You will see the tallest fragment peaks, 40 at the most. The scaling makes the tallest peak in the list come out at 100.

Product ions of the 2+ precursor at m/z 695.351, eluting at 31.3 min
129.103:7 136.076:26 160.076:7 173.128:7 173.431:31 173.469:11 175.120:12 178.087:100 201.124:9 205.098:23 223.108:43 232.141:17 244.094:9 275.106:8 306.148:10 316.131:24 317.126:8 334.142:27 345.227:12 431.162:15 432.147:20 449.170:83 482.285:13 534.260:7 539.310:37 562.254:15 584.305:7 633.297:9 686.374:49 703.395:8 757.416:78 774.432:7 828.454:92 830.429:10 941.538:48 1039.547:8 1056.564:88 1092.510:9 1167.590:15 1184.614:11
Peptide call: (ac)-YQDLAAFGHIGR [85%] or none of these [15%]
PTMs: acetylation on the N-terminus
Cleavages seen: 11 of 11
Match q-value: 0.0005
Measured neutral mass: 1388.687 Da
Fragment ions: immonium Y 136.076, y1 175.120, a1 178.087, int(FG) 205.098, y2 232.141, int(QD) 244.094, a2 306.148, b2-H2O 316.131, b2 334.142, y3 345.227, b3-H2O 431.162, b3-NH3 432.147, b3 449.170, y4 482.285, a4 534.260, y5 539.310, b4 562.254, y11-NH3++ 584.305, b5 633.297, y6 686.374, y7 757.416, y8 828.454, y9 941.538, y10-NH3 1039.547, y10 1056.564, y11-NH3 1167.590, y11 1184.614

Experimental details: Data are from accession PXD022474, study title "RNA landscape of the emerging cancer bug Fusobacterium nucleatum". Sampled organism(s): Fusobacterium nucleatum subsp. nucleatum ATCC 23726. The study maps the RNA landscape of Fusobacterium nucleatum and tests the regulatory sRNA FoxI by proteomics. Total protein or outer membrane fractions were analysed from bacteria carrying an empty vector, a FoxI overexpression plasmid, or a plasmid expressing the mutant FoxI-3C, with a gel region of interest analysed. Conditions of this sample: strain: ATCC 23726. The protease here was trypsin. Precursors were fragmented using HCD; instrument: Orbitrap Fusion.